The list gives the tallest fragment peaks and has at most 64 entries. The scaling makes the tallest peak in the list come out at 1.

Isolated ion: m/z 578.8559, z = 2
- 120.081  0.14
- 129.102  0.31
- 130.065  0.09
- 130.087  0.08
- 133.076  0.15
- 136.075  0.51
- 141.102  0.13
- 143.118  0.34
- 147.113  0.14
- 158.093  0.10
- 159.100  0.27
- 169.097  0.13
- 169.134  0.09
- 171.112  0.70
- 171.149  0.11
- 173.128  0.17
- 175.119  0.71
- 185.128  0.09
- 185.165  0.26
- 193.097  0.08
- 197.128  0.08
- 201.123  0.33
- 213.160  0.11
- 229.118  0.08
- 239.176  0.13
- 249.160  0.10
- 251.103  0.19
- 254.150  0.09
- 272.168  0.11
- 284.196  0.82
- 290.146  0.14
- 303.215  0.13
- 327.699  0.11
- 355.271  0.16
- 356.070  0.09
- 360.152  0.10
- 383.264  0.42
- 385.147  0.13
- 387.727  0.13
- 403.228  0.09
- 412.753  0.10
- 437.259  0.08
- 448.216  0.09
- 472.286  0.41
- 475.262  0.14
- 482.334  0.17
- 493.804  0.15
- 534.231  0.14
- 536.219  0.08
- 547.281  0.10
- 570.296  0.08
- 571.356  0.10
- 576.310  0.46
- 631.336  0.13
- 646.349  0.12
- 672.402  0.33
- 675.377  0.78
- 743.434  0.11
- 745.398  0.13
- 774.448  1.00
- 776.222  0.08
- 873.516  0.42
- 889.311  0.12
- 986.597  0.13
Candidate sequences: {"AVLVKDDLRK": "98%"}
Precursor error: -0.3 ppm; Matched intensity: 38%; Observed mass: 1155.697 Da
Peak annotations:
* 147.113 = y1
* 303.215 = y2
* 646.349 = y5
* 774.448 = y6
* 387.727 = y6 2+
* 873.516 = y7
* 437.259 = y7 2+
* 986.597 = y8
* 493.804 = y8 2+
* 171.112 = b2
* 284.196 = b3
* 383.264 = b4
* 129.102 = y1-H2O
* 130.087 = y1-NH3
* 143.118 = a2
* 355.271 = a4

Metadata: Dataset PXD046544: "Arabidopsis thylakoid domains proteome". Derived from Arabidopsis thaliana. Sample details: strain: Col-0; genotype: wild type; material: thylakoid stroma lamellae fraction. enzyme=trypsin. Instrument: Q Exactive, HCD.